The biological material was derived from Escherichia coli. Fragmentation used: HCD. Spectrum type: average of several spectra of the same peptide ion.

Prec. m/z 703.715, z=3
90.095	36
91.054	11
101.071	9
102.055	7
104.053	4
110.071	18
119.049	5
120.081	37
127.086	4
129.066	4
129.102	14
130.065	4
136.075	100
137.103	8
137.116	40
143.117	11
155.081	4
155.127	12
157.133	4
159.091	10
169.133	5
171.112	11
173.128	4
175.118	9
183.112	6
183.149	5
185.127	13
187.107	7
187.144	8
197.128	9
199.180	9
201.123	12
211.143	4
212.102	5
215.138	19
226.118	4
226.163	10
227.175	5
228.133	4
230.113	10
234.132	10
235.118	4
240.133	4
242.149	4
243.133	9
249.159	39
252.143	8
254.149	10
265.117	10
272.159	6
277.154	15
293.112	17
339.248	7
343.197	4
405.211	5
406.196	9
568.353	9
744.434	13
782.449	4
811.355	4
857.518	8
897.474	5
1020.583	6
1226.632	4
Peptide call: IYELLDK[+8.0142]TDIDDVTQLAK[+8.0142] - 99%
Modifications: a heavy SILAC label on K7 and a heavy SILAC label on K18
Molecular formula: C81[13C]12H153N17[15N]4O33
Monoisotopic mass: 2108.1224 Da
Matched intensity: 38%
Bonds covered: 9 of 17
Protein match: Phosphoenolpyruvate synthase (ppsA, P23538)
Protein positions: 69-86
Species: Escherichia coli
Order taken from the database: I1-Y2, L4-K7, T8-I10, D12-V13, T14-Q15
Peaks accounted for:
mz,ion
101.071,imm(Q)
102.055,imm(E)
136.075,imm(Y)
137.116,y1-H2O
155.127,y1
226.163,y2
249.159,a2
277.154,b2
339.248,y3
343.197,internal TQL
406.196,b3
568.353,y5
782.449,y7
897.474,y8
1226.632,y11